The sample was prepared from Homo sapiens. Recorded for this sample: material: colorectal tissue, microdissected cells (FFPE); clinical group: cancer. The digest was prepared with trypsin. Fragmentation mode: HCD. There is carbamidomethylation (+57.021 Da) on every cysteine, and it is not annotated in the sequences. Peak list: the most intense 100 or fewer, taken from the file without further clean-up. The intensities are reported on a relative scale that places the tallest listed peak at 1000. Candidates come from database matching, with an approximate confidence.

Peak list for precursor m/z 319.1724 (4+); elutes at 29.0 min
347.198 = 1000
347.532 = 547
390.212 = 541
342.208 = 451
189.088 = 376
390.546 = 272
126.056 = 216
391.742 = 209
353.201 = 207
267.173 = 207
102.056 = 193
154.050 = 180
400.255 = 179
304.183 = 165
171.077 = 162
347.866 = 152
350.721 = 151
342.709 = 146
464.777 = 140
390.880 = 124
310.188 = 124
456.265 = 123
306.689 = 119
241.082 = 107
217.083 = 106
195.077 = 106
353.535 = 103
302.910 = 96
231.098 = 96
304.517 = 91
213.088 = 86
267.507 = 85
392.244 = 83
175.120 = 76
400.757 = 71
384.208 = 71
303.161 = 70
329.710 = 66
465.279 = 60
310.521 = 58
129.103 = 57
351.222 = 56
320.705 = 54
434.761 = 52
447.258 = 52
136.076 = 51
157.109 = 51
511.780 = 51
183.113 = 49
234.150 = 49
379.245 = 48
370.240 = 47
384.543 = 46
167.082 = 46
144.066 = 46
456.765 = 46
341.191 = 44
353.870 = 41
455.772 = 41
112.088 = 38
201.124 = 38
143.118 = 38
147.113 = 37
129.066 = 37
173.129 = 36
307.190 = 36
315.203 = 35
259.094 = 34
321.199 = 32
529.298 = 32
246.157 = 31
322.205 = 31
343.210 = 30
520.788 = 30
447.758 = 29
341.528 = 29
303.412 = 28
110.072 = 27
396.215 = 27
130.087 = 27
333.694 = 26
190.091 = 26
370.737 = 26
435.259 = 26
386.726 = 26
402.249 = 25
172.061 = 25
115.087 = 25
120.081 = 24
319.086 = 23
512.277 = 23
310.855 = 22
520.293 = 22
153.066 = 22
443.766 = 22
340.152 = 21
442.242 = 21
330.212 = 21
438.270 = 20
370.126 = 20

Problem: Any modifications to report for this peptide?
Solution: No modifications to list.

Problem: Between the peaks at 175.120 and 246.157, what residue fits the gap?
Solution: The gap amounts to 71.037; the matching residue is alanine (A) at residue mass 71.037.

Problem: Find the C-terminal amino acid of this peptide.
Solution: Arginine [R].

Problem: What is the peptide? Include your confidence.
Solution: {"SEEEVAARRAR": 0.99}

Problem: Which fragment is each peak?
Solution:
imm E: 102.056
imm R-NH3: 112.088
y1-H2O: 157.109
y1: 175.120
a2: 189.088
a2+i: 190.091
b2: 217.083
y6(3+): 234.150
y2: 246.157
y7(3+): 267.173
y7(3+)+i: 267.507
y5-NH3(2+): 306.689
y5-NH3(2+)+i: 307.190
y8(3+): 310.188
y8(3+)+i: 310.521
y8(3+)+2i: 310.855
y5(2+): 315.203
y6-NH3(2+): 342.208
y6-NH3(2+)+i: 342.709
y6-NH3(2+)+2i: 343.210
y6(2+): 350.721
y6(2+)+i: 351.222
y9(3+): 353.201
y9(3+)+i: 353.535
y9(3+)+2i: 353.870
y7-NH3(2+): 391.742
y7-NH3(2+)+i: 392.244
y10(3+): 396.215
y7(2+): 400.255
y7(2+)+i: 400.757
y8-H2O(2+): 455.772
y8-NH3(2+): 456.265
y8-NH3(2+)+i: 456.765
y8(2+): 464.777
y8(2+)+i: 465.279
y9-H2O(2+): 520.293
y9-NH3(2+): 520.788
y9(2+): 529.298

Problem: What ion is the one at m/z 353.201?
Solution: The signal at m/z 353.201 is annotated y9(3+): the last 9 residues (EEVAARRAR), charge 3+.